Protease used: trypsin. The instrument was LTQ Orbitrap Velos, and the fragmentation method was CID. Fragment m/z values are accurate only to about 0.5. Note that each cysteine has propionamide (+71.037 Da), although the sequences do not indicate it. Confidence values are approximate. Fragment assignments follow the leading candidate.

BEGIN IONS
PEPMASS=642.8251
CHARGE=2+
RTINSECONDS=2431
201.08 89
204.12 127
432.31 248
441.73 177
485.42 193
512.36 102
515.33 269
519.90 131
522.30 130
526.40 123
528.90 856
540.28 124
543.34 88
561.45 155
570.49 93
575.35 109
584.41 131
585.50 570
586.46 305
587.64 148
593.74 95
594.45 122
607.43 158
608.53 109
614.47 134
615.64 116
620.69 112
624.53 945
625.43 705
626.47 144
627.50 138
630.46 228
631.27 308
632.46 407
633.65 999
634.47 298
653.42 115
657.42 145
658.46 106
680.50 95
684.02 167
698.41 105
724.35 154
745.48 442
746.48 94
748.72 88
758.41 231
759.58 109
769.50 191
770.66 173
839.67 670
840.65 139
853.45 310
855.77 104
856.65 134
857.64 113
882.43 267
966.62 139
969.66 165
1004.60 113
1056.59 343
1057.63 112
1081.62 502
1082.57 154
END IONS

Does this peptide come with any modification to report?
None to report.

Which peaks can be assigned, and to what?
204.12 (y2 +GK), 432.31 (y4 +LD), 561.45 (y5 +E), 632.46 (y6 +A), 745.48 (y7 +L), 882.43 (y8 +H), 969.66 (y9 +S), 485.42 (y9^2), 1056.59 (y10 +S), 528.90 (y10^2), 585.50 (y11^2 +I), 540.28 (b5), 653.42 (b6 +L), 724.35 (b7 +A), 853.45 (b8 +E), 966.62 (b9 +L), 1081.62 (b10 +D), 543.34 (y5-H2O), 522.30 (b5-H2O), 512.36 (a5), 633.65 (parent-H2O^2), 746.48 (y7 iso1), 1057.63 (y10 iso1), 1082.57 (b10 iso1)

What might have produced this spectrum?
1. DISSHLAELDGK (very strong, 99%)